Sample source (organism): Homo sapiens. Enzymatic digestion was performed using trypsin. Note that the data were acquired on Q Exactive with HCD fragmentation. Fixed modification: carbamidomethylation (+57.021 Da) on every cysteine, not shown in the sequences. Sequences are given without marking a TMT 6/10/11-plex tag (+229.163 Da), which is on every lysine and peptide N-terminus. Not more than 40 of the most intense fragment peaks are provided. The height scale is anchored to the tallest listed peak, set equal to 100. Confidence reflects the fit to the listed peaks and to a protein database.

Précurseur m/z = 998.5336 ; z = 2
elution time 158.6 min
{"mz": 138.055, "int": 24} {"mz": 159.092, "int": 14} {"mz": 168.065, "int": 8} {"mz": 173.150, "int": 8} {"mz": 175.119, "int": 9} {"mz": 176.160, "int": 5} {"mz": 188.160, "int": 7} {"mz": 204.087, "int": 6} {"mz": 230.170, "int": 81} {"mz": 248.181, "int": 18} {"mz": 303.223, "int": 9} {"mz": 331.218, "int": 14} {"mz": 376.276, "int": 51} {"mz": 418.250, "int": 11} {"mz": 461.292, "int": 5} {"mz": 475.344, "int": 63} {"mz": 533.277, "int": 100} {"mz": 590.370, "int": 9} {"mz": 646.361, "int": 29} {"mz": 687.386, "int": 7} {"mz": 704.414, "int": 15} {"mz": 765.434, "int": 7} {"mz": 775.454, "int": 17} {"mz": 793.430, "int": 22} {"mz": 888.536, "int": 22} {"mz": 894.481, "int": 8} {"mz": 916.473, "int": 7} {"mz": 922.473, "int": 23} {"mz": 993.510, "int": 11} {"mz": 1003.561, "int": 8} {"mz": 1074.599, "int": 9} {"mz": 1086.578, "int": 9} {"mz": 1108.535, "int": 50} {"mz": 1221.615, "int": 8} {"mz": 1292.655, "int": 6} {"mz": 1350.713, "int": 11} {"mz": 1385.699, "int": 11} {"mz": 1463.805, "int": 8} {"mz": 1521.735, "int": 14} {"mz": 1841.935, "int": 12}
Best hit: TSDIFEADIANDVK
Reliability: 99%
Also possible: n/a
Formula: C82[13C]8H144N18[15N]2O30
Monoisotopic mass: 1995.0566 Da
Share of listed intensity explained: 81%
Backbone bonds with an ion: 13 of 13
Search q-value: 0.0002
Protein's organism: Homo sapiens
Observed mass: 1995.053 Da
Assigned peaks:
| m/z | ion |
|---|---|
| 230.170 | whole tag |
| 303.223 | a1 |
| 331.218 | b1 |
| 376.276 | y1 |
| 418.250 | b2 |
| 475.344 | y2 |
| 533.277 | b3 |
| 590.370 | y3 |
| 646.361 | b4 |
| 687.386 | y4-NH3 |
| 704.414 | y4 |
| 765.434 | a5 |
| 775.454 | y5 |
| 793.430 | b5 |
| 888.536 | y6 |
| 894.481 | a6 |
| 922.473 | b6 |
| 993.510 | b7 |
| 1003.561 | y7 |
| 1074.599 | y8 |
| 1108.535 | b8 |
| 1221.615 | b9 |
| 1292.655 | b10 |
| 1350.713 | y10 |
| 1463.805 | y11 |
| 1521.735 | b12 |